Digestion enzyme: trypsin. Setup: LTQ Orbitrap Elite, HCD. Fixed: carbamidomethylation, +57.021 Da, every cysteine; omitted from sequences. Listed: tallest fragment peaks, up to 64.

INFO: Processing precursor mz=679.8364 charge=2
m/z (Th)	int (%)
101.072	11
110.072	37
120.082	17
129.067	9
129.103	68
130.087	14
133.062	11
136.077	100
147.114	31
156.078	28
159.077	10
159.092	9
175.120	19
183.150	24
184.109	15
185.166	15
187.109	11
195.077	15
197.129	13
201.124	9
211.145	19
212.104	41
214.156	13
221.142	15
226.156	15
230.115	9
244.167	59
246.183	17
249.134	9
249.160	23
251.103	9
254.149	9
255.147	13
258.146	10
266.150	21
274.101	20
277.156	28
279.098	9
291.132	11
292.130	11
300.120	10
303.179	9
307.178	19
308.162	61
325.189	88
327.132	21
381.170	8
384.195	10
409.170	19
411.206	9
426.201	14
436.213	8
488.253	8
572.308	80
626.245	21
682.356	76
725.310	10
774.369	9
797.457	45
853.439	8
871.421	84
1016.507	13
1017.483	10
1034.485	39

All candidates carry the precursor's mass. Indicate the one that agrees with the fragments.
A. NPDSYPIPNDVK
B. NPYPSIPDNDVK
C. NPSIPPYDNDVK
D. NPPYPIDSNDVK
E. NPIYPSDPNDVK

NPIYPSDPNDVK (E). b and y ions with a match: 5 for A, 3 for B, 3 for C, 4 for D and 10 for E.

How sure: almost certain, 99%
Peaks accounted for:
147.114 y1
246.183 y2
572.308 y5
774.369 y7
871.421 y8
436.213 y8^2+
1034.485 y9
212.104 b2
325.189 b3
488.253 b4
129.103 y1-H2O
130.087 y1-NH3
195.077 b2-NH3
307.178 b3-H2O
308.162 b3-NH3
184.109 a2
183.150 internal PI-CO
211.145 internal PI
249.160 internal IY-CO
277.156 internal IY
300.120 internal PSD
327.132 internal DPN
426.201 internal PNDV
626.245 internal PSDPND
136.077 Y immonium